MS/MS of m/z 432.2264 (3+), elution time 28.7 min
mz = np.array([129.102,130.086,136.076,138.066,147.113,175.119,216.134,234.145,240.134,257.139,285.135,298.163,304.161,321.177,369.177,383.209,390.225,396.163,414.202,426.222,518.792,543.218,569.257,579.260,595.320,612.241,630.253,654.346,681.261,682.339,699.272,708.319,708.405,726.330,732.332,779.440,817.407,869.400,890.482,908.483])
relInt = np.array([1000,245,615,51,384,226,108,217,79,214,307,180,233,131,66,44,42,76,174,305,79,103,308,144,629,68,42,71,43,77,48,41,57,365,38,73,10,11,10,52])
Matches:
1) EEKEAIYKER (99%)
Modifications: none | Molecular formula: C56H91N15O20 | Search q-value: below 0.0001 | Source protein: ATP-dependent DNA/RNA helicase DHX36 (DHX36, Q9H2U1) | Precursor neutral mass: 1293.657 Da
Fragment matches: 595.320 (y4) | 136.076 (imm Y) | 569.257 (b5-H2O) | 285.135 (b5-H2O++) | 426.222 (precursor-H2O+++) | 304.161 (y2) | 175.119 (y1) | 298.163 (y4++) | 518.792 (y8++) | 682.339 (b6-H2O) | 779.440 (y6) | 369.177 (b3-H2O) | 708.405 (y5) | 908.483 (y7) | 390.225 (y6++)

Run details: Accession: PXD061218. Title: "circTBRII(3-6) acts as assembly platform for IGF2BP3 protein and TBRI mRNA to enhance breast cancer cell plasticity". The sample originates from Homo sapiens. The sample: strain: MDA-MB-231; material: cell lysate; extract: RNA pull-down with biotinylated antisense probe, on-bead tryptic digest. enzyme=trypsin. Precursors were fragmented using HCD; instrument: Orbitrap Exploris 480.